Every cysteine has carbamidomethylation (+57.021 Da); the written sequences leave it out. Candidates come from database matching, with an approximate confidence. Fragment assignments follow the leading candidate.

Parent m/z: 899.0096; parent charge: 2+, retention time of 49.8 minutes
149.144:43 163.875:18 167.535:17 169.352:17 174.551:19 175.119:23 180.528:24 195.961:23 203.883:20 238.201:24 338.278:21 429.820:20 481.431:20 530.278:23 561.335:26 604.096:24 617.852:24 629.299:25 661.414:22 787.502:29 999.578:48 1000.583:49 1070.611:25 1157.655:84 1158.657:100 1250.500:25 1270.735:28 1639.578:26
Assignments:
m/z 1158.657: y11 13C
m/z 1157.655: y11
m/z 1000.583: y9 13C
m/z 999.578: y9
m/z 787.502: y7
m/z 1270.735: y12
m/z 561.335: y5
m/z 1070.611: y10
m/z 175.119: y1
Potential peptides:
  LGLENISAPDLLATLTR (90%)
Mods: none; Intensity explained: 49%; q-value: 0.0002; Protein: Anhydro-N-acetylmuramic acid kinase (anmK, A5FI18); Observed mass: 1796.005 Da

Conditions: Derived from Flavobacterium johnsoniae UW101. Cells fractionated into membrane, soluble and culture fluid; SDS-PAGE, 12 gel bands excised, in-gel trypsin digestion; label-free LC-MS/MS on Orbitrap Fusion Lumos. Recorded for this sample: strain: UW101; extract: SDS-PAGE gel bands, trypsin digest. The sample was digested using trypsin. MS instrument: Orbitrap Fusion Lumos.